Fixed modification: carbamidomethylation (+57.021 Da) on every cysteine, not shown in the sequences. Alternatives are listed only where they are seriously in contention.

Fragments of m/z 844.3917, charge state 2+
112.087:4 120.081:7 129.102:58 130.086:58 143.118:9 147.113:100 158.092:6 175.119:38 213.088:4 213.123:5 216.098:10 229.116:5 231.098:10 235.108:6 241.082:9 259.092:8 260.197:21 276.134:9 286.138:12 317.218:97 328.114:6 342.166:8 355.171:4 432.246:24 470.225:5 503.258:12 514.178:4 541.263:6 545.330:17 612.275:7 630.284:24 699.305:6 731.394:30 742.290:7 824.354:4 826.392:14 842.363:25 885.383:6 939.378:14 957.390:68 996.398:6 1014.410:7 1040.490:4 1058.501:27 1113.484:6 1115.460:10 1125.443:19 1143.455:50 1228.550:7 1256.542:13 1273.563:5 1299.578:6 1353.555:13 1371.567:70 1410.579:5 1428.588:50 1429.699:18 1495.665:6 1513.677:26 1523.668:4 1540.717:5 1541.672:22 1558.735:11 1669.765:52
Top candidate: EESQRPDDGELDGLK [secure, 99%]
Chemical formula: C68H110N20O30
Precursor error: -0.5 ppm
Intensity explained: 82%
Bond coverage: 11 of 14
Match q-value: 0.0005
Measured neutral mass: 1686.769 Da
Order taken from the database: S3-R5, P6-D7
Fragment assignments: immonium R-NH3 112.087 | y1-H2O 129.102 | y1-NH3 130.086 | y1 147.113 | int PD 213.088 | int SQ 216.098 | int LD 229.116 | a2 231.098 | b2-H2O 241.082 | b2 259.092 | y2 260.197 | int LDG 286.138 | y3 317.218 | b3-H2O 328.114 | y4 432.246 | int PDDGE 514.178 | y5 545.330 | b5-H2O 612.275 | b5 630.284 | y7 731.394 | b7-H2O 824.354 | b7 842.363 | b8-H2O 939.378 | b8 957.390 | b9-H2O 996.398 | b9 1014.410 | y10-H2O 1040.490 | y10 1058.501 | a10 1115.460 | b10-H2O 1125.443 | b10 1143.455 | a11 1228.550 | b11 1256.542 | b12-H2O 1353.555 | b12 1371.567 | b13-H2O 1410.579 | b13 1428.588 | y13 1429.699 | a14 1513.677 | b14-H2O 1523.668 | y14-H2O 1540.717 | b14 1541.672 | y14 1558.735

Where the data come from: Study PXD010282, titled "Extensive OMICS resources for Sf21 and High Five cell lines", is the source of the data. Organisms in this study: Spodoptera frugiperda and Trichoplusia ni. Conditions of this sample: strain: Sf21; material: cells; extract: tryptic peptides, high pH reversed-phase prefractionated; method: MaxQuant Andromeda peak list, HCD FTMS. Digest: trypsin. Peaks come from MaxQuant's processed lists, in which most multiply charged fragments are given as 1+.